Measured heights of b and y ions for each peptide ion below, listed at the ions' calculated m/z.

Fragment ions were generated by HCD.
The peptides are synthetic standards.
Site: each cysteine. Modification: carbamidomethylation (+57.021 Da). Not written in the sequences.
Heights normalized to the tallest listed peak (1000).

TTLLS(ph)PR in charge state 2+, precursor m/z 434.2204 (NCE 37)
(175.119 350) = y1
(203.103 200) = b2
(272.172 1000) = y2
(439.170 90) = y3
(552.254 80) = y4

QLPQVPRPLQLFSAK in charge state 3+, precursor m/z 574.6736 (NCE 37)
(147.113 360) = y1
(218.150 240) = y2
(242.150 170) = b2
(305.182 310) = y3
(339.203 70) = b3
(452.250 140) = y4
(458.772 170) = b8^2
(515.314 180) = b9^2
(530.319 10) = y9^2
(565.334 70) = y5
(566.330 30) = b5
(578.846 420) = y10^2
(579.343 260) = b10^2
(628.380 340) = y11^2
(692.409 330) = y12^2
(693.393 90) = y6
(740.935 1000) = y13^2
(797.477 10) = y14^2
(819.484 20) = b7
(903.530 90) = y8
(916.536 180) = b8
(1029.620 180) = b9
(1156.684 200) = y10
(1157.679 120) = b10
(1255.752 70) = y11
(1383.811 10) = y12

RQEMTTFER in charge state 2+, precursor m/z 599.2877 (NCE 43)
(175.119 1000) = y1
(285.167 60) = b2
(414.210 120) = b3
(545.250 150) = b4
(552.278 80) = y4
(646.298 80) = b5
(653.325 80) = y5
(747.345 200) = b6
(784.366 170) = y6
(894.414 60) = b7
(913.408 170) = y7
(1023.456 110) = b8
(1041.467 110) = y8

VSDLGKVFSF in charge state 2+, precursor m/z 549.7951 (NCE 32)
(166.086 840) = y1
(187.108 700) = b2
(253.118 580) = y2
(302.135 740) = b3
(400.187 70) = y3
(472.240 80) = b5
(600.335 580) = b6
(627.350 140) = y5
(684.372 1000) = y6
(699.404 190) = b7
(797.456 400) = y7
(846.472 200) = b8
(912.483 460) = y8
(933.504 110) = b9
(999.515 620) = y9

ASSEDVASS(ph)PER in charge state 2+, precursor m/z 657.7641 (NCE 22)
(159.076 80) = b2
(175.119 70) = y1
(246.108 10) = b3
(375.151 120) = b4
(401.214 210) = y3
(490.178 210) = b5
(535.214 30) = y9^2
(568.213 210) = y4
(578.730 380) = y10^2
(589.246 380) = b6
(622.246 100) = y11^2
(655.245 520) = y5
(660.284 230) = b7
(726.282 1000) = y6
(747.316 60) = b8
(825.350 260) = y7
(940.377 330) = y8
(1069.420 60) = y9
(1156.452 100) = y10

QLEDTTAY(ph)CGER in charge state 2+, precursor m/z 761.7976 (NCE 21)
(175.119 140) = y1
(242.150 400) = b2
(304.162 40) = y2
(361.183 190) = y3
(371.193 210) = b3
(468.668 60) = y7^2
(486.219 120) = b4
(519.192 160) = y8^2
(521.214 510) = y4
(576.705 240) = y9^2
(587.267 130) = b5
(641.226 200) = y10^2
(688.315 40) = b6
(759.352 70) = b7
(764.243 980) = y5
(835.280 950) = y6
(936.328 1000) = y7
(1037.376 410) = y8
(1152.403 500) = y9
(1281.445 490) = y10

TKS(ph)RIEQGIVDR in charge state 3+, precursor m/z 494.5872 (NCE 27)
(175.119 450) = y1
(195.111 30) = y3^2
(230.150 550) = b2
(290.146 130) = y2
(333.670 60) = b5^2
(344.193 50) = y6^2
(389.214 730) = y3
(398.192 220) = b6^2
(490.732 50) = b8^2
(502.298 210) = y4
(543.307 230) = y9^2
(547.274 100) = b9^2
(559.320 1000) = y5
(626.806 450) = y10^2
(654.321 110) = b11^2
(687.378 380) = y6
(795.376 50) = b6
(816.421 120) = y7
(929.505 40) = y8

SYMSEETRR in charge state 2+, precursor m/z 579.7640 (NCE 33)
(175.119 700) = y1
(251.103 1000) = b2
(281.159 130) = y4^2
(345.680 60) = y5^2
(382.143 140) = b3
(389.196 130) = y6^2
(432.268 190) = y3
(454.716 490) = y7^2
(469.175 70) = b4
(536.248 290) = y8^2
(561.310 130) = y4
(690.353 60) = y5
(727.260 40) = b6
(777.385 260) = y6
(908.425 210) = y7
(984.409 340) = b8

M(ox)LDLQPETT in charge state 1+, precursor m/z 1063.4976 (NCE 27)
(221.113 50) = y2
(261.127 480) = b2
(350.156 30) = y3
(376.154 820) = b3
(447.209 900) = y4
(489.238 670) = b4
(575.267 160) = y5
(617.296 1000) = b5
(714.349 40) = b6
(843.392 30) = b7
(944.439 100) = b8

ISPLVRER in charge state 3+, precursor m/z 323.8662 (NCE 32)
(175.119 600) = y1
(201.123 90) = b2
(280.169 150) = y4^2
(298.176 70) = b3
(304.162 110) = y2
(336.711 350) = y5^2
(385.238 1000) = y6^2
(428.754 720) = y7^2
(460.263 30) = y3
(559.331 80) = y4
(672.415 100) = y5

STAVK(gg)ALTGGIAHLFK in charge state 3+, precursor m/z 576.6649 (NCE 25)
(147.113 50) = y1
(189.087 300) = b2
(260.124 110) = b3
(294.181 60) = y2
(308.184 20) = y5^2
(359.193 80) = b4
(364.726 20) = y6^2
(393.237 50) = y7^2
(407.265 40) = y3
(421.748 150) = y8^2
(443.753 20) = b8^2
(472.264 230) = b9^2
(500.775 10) = b10^2
(528.814 60) = y10^2
(544.324 100) = y4
(557.317 20) = b11^2
(564.332 140) = y11^2
(601.330 60) = b5
(615.361 180) = y5
(661.365 30) = b13^2
(672.367 70) = b6
(685.401 500) = y12^2
(717.907 30) = b14^2
(728.445 40) = y6
(734.935 420) = y13^2
(770.454 1000) = y14^2
(785.452 170) = b7
(791.441 30) = b15^2
(820.978 40) = y15^2
(842.488 290) = y8
(886.499 30) = b8
(943.521 220) = b9
(1000.542 30) = b10
(1056.620 40) = y10
(1127.657 50) = y11

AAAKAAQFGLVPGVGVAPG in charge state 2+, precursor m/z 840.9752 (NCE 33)
(143.081 10) = b2
(173.092 1000) = y2
(214.119 10) = b3
(244.129 230) = y3
(342.214 40) = b4
(408.722 40) = b9^2
(413.251 70) = b5
(465.264 30) = b10^2
(484.288 70) = b6
(612.346 70) = b7
(653.362 180) = y8
(669.880 10) = b15^2
(752.430 20) = y9
(759.415 60) = b8
(816.436 80) = b9
(929.520 180) = b10
(1028.589 400) = b11
(1182.663 20) = b13
(1281.731 20) = b14
(1338.753 30) = b15
(1339.737 10) = y15
(1437.821 20) = b16
(1508.858 30) = b17

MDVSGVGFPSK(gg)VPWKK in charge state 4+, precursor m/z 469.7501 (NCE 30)
(147.113 70) = y1
(247.075 50) = b2
(275.208 50) = y2
(279.674 20) = y4^2
(346.143 20) = b3
(361.882 140) = y8^3
(450.277 20) = y6^2
(461.287 20) = y3
(490.197 90) = b5
(493.793 80) = y7^2
(542.319 1000) = y8^2
(558.340 210) = y4
(589.265 10) = b6
(615.853 30) = y9^2
(644.364 60) = y10^2
(646.286 70) = b7
(657.408 40) = y5
(765.925 10) = y13^2
(899.546 20) = y6
(986.578 50) = y7
(1083.631 40) = y8

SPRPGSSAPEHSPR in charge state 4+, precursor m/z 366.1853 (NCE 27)
(171.100 40) = b3^2
(175.119 70) = y1
(185.092 10) = b2
(241.458 10) = y6^3
(248.137 50) = b5^2
(248.635 340) = y4^2
(272.172 140) = y2
(291.653 60) = b6^2
(335.169 20) = b7^2
(341.193 100) = b3
(359.204 420) = y3
(361.683 1000) = y6^2
(368.512 50) = b11^3
(370.688 20) = b8^2
(374.516 100) = y11^3
(397.201 140) = y7^2
(419.214 10) = b9^2
(426.550 260) = y12^3
(440.717 100) = y8^2
(458.901 940) = y13^3
(484.233 50) = y9^2
(495.267 150) = b5
(496.263 520) = y4
(512.744 60) = y10^2
(552.265 40) = b11^2
(561.270 70) = y11^2
(582.299 160) = b6
(625.305 240) = y5
(669.331 50) = b7
(722.358 360) = y6
(740.369 60) = b8
(793.395 20) = y7
(880.427 30) = y8